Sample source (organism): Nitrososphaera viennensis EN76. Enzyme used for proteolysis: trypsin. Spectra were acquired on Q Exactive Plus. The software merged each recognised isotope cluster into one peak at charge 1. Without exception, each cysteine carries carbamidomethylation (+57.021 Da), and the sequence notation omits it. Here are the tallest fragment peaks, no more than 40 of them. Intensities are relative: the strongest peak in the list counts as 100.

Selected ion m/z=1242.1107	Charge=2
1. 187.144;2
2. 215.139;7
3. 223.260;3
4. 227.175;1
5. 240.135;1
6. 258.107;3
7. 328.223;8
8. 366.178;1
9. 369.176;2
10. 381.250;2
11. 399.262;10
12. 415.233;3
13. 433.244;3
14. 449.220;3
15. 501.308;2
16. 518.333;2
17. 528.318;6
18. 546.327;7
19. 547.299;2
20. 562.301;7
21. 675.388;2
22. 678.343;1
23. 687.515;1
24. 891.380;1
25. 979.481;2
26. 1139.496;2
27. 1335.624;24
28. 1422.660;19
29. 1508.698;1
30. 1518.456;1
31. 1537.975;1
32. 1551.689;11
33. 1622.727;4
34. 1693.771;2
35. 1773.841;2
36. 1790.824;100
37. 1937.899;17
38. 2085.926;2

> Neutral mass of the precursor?
It is 2482.207 Da, since (m/z − 1.00728) × 2 gives that value.

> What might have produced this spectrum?
TILAFFPAAESPVCTAEMCVIR - 99%

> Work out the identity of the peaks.
1790.824 is y16+, 1335.624 is y11+, 1422.660 is y12+, 1937.899 is y17+, 1551.689 is y13+, 399.262 is b4+, 328.223 is b3+, 546.327 is b5+, 215.139 is b2+, 528.318 is b5-H2O+, 1622.727 is y14+, 369.176 is int. PAAE, 675.388 is b6-H2O+, 979.481 is y8+, 518.333 is a5+, 381.250 is b4-H2O+, 1139.496 is y9+, 547.299 is y4+, 187.144 is a2+, 1693.771 is y15+, 240.135 is int. PAA, 678.343 is y5+, 227.175 is int. IL

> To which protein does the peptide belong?
Alkyl hydroperoxide reductase (NVIE_013750, A0A060HG58), residues 47 to 68.